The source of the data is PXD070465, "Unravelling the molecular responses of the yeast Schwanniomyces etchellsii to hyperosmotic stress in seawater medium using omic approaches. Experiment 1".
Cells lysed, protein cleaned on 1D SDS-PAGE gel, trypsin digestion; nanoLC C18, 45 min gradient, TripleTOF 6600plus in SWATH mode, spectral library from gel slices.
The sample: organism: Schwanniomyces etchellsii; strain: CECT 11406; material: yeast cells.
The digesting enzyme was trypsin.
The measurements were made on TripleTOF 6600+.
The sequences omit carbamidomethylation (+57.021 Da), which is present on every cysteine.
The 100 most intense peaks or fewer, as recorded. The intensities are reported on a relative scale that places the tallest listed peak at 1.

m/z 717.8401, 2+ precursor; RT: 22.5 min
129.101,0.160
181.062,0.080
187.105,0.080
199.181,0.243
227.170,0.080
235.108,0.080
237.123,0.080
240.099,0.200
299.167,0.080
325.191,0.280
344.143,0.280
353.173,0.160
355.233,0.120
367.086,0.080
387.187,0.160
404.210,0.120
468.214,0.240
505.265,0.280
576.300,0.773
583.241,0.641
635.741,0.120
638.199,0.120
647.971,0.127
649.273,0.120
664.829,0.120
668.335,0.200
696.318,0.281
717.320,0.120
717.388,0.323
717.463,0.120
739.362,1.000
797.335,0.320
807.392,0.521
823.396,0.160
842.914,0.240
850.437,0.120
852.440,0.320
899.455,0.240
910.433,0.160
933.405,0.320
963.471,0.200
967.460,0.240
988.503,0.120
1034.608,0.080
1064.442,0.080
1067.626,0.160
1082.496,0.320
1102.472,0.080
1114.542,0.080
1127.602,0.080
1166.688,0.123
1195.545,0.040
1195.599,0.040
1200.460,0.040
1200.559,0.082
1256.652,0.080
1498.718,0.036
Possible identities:
- [-17.0265]-QQLDDLYATQEK [very strong]
Elemental formula: C62H95N15O24
Calculated mass: 1433.6674 Da
Bond coverage: 8 of 11
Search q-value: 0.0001
Stretches of unproven order: Q1-Q2, Q10-K12
Interpreted peaks: 235.108 YA internal, 240.099 b2, 325.191 a3, 344.143 LDD internal, 387.187 y3-NH3, 404.210 y3, 468.214 b4, 505.265 y4, 576.300 y5, 583.241 b5, 696.318 b6, 739.362 y6, 852.440 y7, 967.460 y8, 1082.496 y9, 1195.599 y10